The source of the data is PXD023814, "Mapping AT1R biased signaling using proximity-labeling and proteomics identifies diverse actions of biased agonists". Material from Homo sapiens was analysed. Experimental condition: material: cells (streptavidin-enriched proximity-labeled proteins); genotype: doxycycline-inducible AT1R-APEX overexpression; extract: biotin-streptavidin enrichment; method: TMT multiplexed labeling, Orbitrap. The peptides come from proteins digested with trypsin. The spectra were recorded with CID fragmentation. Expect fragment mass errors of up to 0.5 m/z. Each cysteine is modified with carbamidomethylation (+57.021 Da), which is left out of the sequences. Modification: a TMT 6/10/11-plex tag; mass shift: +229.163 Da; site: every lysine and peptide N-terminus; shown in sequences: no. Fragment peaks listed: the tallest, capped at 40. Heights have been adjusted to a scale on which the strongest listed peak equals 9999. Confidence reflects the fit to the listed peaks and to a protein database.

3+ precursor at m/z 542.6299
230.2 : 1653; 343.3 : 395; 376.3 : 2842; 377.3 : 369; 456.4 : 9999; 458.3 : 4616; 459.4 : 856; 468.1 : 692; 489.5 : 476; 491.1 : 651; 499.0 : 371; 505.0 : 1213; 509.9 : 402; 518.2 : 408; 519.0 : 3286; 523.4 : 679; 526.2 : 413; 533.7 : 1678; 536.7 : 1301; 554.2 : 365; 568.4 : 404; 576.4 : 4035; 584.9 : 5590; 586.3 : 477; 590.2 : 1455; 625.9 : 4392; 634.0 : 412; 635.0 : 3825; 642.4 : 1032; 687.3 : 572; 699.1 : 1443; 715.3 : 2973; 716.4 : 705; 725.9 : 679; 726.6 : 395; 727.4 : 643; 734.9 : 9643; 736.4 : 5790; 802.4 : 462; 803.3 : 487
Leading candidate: LDQEVAEVDK plus a sodium ion in place of a proton (+21.982 Da), site not determined
Certainty: probable
Runners-up: none
Protein's organism: Homo sapiens
Fragment assignments: 376.3 [y1], 491.1 [y2], 590.2 [y3], 456.4 [y6++], 584.9 [y8++], 642.4 [y9++], 343.3 [b1], 458.3 [b2], 586.3 [b3], 715.3 [b4], 519.0 [b7++], 625.9 [b9++], 687.3 [a4], 536.7 [precursor-H2O+++], 377.3 [y1 isotope], 459.4 [b2 isotope], 716.4 [b4 isotope]